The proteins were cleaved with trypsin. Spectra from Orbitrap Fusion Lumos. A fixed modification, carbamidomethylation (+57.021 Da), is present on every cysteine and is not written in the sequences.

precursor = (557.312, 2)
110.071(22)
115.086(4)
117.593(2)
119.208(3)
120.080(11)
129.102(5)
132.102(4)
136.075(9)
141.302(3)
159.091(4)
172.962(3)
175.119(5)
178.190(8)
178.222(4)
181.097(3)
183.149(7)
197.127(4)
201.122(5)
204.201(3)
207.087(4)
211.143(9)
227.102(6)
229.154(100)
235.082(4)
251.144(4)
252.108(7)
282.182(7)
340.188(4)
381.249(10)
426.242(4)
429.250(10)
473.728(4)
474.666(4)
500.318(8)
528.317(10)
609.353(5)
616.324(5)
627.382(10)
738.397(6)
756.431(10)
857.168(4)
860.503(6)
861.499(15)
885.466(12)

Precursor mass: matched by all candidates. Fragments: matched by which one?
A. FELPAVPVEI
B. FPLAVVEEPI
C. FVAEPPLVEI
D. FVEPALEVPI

Choose B, FPLAVVEEPI. The b and y ions that match come to 2 for A, 7 for B, 1 for C and 3 for D.

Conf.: 99%
Assignments: 132.102 y1, 229.154 y2, 429.250 b4, 528.317 b5, 627.382 b6, 756.431 b7, 885.466 b8, 211.143 y2-H2O, 340.188 y3-H2O, 738.397 y7-H2O, 227.102 EP internal, 282.182 PLA internal, 381.249 PLAV internal, 120.080 imm F